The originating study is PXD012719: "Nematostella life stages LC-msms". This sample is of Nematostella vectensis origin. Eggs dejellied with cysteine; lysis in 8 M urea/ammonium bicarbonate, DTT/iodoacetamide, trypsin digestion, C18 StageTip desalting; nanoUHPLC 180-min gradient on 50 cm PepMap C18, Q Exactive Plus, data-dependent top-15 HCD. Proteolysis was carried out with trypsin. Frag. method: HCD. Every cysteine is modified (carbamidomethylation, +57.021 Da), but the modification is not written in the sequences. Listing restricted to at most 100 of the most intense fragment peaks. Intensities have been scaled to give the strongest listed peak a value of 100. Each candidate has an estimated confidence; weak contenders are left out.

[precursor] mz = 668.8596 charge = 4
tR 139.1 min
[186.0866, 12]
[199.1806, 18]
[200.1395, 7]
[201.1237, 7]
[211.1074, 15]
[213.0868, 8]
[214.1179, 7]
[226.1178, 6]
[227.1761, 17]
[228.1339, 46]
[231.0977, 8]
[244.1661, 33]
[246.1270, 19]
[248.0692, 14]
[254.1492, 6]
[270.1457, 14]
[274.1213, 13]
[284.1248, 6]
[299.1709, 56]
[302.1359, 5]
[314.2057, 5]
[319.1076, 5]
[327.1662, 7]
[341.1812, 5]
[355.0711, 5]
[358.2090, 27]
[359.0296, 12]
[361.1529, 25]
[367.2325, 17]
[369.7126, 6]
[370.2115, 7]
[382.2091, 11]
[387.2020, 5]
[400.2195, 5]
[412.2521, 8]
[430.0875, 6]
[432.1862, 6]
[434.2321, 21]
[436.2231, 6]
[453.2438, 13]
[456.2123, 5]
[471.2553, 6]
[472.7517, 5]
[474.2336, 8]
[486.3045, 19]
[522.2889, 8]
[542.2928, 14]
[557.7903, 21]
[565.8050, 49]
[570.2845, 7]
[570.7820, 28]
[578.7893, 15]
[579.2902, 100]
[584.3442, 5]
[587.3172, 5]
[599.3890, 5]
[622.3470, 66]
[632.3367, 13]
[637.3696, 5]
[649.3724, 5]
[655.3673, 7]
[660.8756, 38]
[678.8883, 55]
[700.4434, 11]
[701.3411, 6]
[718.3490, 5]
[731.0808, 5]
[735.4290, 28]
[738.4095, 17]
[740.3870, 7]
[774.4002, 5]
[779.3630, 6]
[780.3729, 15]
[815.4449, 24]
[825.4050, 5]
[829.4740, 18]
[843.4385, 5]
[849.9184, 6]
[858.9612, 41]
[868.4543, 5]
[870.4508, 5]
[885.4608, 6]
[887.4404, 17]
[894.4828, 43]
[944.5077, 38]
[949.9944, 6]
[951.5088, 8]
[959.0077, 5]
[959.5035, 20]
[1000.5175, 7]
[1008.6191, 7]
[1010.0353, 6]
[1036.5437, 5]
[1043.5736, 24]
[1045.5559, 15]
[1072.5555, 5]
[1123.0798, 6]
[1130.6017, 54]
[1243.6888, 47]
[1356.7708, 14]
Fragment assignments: y_11++ = 622.35; b_3 = 299.17; y_12++ = 678.89; y_10 = 1130.60; y_10++ = 565.81; y_11 = 1243.69; b_2 = 228.13; y_16++ = 894.48; y_15++ = 858.96; y_8 = 944.51; y_2 = 244.17; y_13++ = 735.43; y_3 = 358.21; internal SCL = 361.15; y_14++ = 815.44; y_9 = 1043.57; y_4 = 486.30; internal CL-CO = 246.13; internal LI-CO = 199.18; y_7 = 829.47; b_8-H2O = 738.41; internal LI = 227.18; b_2-NH3 = 211.11; y_12 = 1356.77; internal SC = 248.07; internal CL = 274.12; internal NA = 186.09; y_6 = 700.44; internal SCLI = 474.23; internal TE-H2O = 213.09; internal TE = 231.10; b_4 = 412.25; y_9++ = 522.29; b_7 = 655.37; internal LS = 201.12; y_18-H2O++ = 1000.52; a_2 = 200.14; y_17-H2O++ = 949.99; internal ATE-H2O = 284.12; b_9 = 885.46; y_17++ = 959.01; b_6 = 584.34; internal ATE = 302.14; internal NAIT = 400.22; y_19-NH3++ = 1036.54; b_9-NH3 = 868.45; y_3-NH3 = 341.18; internal ILS = 314.21; y_5 = 599.39; y_8++ = 472.75; b_7-H2O = 637.37; internal ASC = 319.11
Suggested sequence: INAITAATEASCLILSVDETIKNPK (confident, 99%)
Theoretical neutral mass: 2671.4102 Da
Precursor error: -0.4 ppm
Matched intensity: 64%
Protein: T-complex protein 1 subunit eta (NEMVEDRAFT_v1g238513, A7RIF0)
Position in protein: 499-523
Species: Nematostella vectensis
Precursor neutral mass: 2671.409 Da